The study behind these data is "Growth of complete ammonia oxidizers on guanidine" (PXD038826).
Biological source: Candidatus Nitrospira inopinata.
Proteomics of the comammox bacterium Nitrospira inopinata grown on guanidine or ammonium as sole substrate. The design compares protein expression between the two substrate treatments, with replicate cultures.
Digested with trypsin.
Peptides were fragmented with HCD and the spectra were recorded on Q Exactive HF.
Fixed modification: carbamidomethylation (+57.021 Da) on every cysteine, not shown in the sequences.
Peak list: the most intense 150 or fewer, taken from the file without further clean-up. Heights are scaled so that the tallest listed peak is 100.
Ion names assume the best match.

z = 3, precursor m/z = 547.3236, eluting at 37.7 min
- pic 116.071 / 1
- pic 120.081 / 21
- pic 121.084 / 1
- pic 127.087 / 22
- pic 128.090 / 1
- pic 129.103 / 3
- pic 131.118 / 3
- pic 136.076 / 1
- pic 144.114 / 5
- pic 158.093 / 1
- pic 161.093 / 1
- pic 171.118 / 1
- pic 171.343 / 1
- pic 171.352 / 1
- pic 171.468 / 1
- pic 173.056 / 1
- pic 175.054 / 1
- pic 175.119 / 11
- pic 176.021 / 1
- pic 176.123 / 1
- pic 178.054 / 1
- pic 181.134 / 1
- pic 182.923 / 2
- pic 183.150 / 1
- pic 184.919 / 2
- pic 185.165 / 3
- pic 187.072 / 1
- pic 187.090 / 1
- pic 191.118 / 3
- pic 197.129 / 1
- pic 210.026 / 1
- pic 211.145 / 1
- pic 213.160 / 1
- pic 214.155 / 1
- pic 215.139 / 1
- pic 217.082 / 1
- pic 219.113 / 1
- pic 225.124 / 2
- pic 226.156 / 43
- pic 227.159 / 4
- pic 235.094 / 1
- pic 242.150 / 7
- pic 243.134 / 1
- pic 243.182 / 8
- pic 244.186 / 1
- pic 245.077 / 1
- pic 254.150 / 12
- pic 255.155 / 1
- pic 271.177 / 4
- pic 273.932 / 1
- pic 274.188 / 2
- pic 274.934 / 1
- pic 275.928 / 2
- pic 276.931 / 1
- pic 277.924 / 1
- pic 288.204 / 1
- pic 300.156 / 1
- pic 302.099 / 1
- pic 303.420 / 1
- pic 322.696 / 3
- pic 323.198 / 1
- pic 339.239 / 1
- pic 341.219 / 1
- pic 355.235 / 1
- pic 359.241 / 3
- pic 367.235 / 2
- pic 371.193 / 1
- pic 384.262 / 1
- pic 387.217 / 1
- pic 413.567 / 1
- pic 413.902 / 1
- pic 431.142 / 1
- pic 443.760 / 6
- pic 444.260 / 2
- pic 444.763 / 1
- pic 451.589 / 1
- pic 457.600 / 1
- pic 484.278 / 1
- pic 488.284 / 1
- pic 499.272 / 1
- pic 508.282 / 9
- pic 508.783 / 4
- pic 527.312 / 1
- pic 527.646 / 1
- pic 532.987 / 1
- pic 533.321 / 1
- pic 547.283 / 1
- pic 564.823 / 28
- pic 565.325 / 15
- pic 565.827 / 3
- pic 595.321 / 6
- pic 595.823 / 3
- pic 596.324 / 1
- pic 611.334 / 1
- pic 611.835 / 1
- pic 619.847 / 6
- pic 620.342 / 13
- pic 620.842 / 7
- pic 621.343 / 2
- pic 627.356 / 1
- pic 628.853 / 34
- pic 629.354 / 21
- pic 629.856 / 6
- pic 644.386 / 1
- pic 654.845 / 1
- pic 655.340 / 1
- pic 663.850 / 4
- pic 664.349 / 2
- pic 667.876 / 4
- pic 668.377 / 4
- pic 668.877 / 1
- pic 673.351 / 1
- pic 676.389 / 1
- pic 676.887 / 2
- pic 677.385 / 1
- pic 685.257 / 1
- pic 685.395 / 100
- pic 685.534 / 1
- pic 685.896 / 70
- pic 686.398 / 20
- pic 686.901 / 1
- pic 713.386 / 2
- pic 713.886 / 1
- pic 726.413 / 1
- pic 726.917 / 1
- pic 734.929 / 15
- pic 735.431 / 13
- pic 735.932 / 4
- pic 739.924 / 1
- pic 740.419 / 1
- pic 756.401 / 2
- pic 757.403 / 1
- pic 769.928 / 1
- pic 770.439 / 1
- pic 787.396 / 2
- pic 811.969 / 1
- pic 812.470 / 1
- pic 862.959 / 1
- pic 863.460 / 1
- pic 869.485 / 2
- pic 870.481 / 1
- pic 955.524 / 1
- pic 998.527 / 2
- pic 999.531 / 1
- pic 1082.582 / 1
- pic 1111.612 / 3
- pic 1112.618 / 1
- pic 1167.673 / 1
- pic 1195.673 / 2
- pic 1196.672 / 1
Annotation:
- 175.12: y1
- 288.20: y2
- 359.24: y3
- 488.28: y4
- 644.39: y5
- 322.70: y5^2+
- 387.22: y6^2+
- 443.76: y7^2+
- 508.28: y8^2+
- 564.82: y9^2+
- 628.85: y10^2+
- 685.40: y11^2+
- 734.93: y12^2+
- 271.18: b2
- 384.26: b3
- 676.89: b11^2+
- 158.09: y1-17
- 627.36: y5-17
- 756.40: y6-17
- 869.49: y7-17
- 998.53: y8-17
- 499.27: y8-18^2+
- 1111.61: y9-17
- 619.85: y10-18^2+
- 620.34: y10-17^2+
- 676.39: y11-18^2+
- 726.41: y12-17^2+
- 254.15: b2-17
- 127.09: b2-18^2+
- 367.24: b3-17
- 667.88: b11-18^2+
- 144.11: a1
- 243.18: a2
- 185.17: internal VL-28
- 213.16: internal VL
- 214.16: internal LQ-28
- 215.14: internal LE-28
- 225.12: internal LE-18
- 242.15: internal LQ
- 243.13: internal LE
- 341.22: internal VLQ
- 355.24: internal LQL
- 371.19: internal QLE
- 484.28: internal LQLE
- 176.12: y1 isotope
- 244.19: a2 isotope
- 255.16: b2-17 isotope
- 323.20: y5^2+ isotope
- 444.26: y7^2+ isotope
- 444.76: y7^2+ 2nd isotope
- 508.78: y8^2+ isotope
- 565.33: y9^2+ isotope
- 565.83: y9^2+ 2nd isotope
- 620.84: y10-17^2+ isotope
- 621.34: y10-17^2+ 2nd isotope
- 629.35: y10^2+ isotope
- 629.86: y10^2+ 2nd isotope
- 668.38: b11-18^2+ isotope
- 668.88: b11-18^2+ 2nd isotope
- 677.39: b11^2+ isotope
- 685.90: y11^2+ isotope
- 686.40: y11^2+ 2nd isotope
- 686.90: y11^2+ 3rd isotope
- 726.92: y12-17^2+ isotope
- 735.43: y12^2+ isotope
- 735.93: y12^2+ 2nd isotope
- 757.40: y6-17 isotope
- 870.48: y7-17 isotope
- 999.53: y8-17 isotope
- 1112.62: y9-17 isotope
Potential peptides:
1) K(carb)VLQLEIEREALR, fairly high, 85%
2) (carb)-KVLQLEIEREALR, very low, 5%
The fragments leave the site open.
Modifications: carbamylation on K1
Calculated mass: 1638.9417 Da
Precursor mass error: +4.4 ppm
Cleavages seen: 12 of 12
From protein: Chaperone protein ClpB (clpB, A0A0S4KRL9)
Taxon: Candidatus Nitrospira
Order not shown by the fragments: none